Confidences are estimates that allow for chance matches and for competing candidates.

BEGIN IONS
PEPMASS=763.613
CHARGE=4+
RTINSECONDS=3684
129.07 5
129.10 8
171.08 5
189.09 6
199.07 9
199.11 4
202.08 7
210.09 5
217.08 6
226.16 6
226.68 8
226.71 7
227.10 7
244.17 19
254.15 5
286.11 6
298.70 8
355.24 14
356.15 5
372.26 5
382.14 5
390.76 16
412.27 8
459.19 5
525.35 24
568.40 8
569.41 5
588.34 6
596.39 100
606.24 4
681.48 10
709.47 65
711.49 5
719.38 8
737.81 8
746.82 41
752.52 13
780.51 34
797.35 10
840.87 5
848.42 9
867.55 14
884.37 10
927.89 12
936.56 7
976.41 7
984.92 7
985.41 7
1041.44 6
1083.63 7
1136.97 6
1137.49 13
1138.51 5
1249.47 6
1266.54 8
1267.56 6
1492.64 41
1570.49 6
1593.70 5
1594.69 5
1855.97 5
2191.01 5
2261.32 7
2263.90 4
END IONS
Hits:
- RLAALALASSENSSSTPEEC[Carbamidomethyl]EEMSEKPK | very strong
Modifications: carbamidomethylation on C20
Chemical formula: C124H207N35O50S2
Calculated mass: 3050.4172 Da
Share of listed intensity explained: 83%
Backbone bonds with an ion: 19 of 27
Protein's organism: Homo sapiens
Order taken from the database: R1-A4, S10-E11, P17-E18, C20-E21, S24-E25, P27-K28
Explained peaks: 129.10 -> y1-H2O, 171.08 -> int. ST-H2O, 189.09 -> int. ST, 199.07 -> int. SE-H2O, 199.11 -> int. TP, 202.08 -> int. NS, 217.08 -> int. SE, 226.16 -> y2-H2O, 227.10 -> int. PE, 244.17 -> y2, 298.70 -> b6^2+, 355.24 -> b7^2+, 356.15 -> int. PEE, 372.26 -> y3, 390.76 -> b8^2+, 412.27 -> b4, 525.35 -> b5, 568.40 -> a6, 588.34 -> y5, 596.39 -> b6, 681.48 -> a7, 709.47 -> b7, 719.38 -> y6, 737.81 -> y12-H2O^2+, 746.82 -> y12^2+, 752.52 -> a8, 780.51 -> b8, 797.35 -> y13^2+, 840.87 -> y14^2+, 848.42 -> y7, 867.55 -> b9, 884.37 -> y15^2+, 927.89 -> y16^2+, 936.56 -> b10-H2O, 976.41 -> y17-NH3^2+, 984.92 -> y17^2+, 1083.63 -> b11, 1137.49 -> y9, 1266.54 -> y10, 1267.56 -> b24-NH3^2+, 1492.64 -> y12, 1593.70 -> y13

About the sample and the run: The sample originates from Homo sapiens. The study asks how G-quadruplex structures in core promoter DNA influence transcription by identifying nuclear proteins that bind a biotin-labeled G4-forming core promoter DNA. Pull-downs with HEK293T nuclear extract were done with or without the G4-stabilizing ligand TMPyP4 (20 µM). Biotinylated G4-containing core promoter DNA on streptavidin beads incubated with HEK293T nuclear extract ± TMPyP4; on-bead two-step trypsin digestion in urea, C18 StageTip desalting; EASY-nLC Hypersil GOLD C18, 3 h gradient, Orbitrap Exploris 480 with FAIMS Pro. The proteins had been digested by trypsin. The measurements used Orbitrap Exploris 480 as the mass spectrometer and HCD for fragmentation.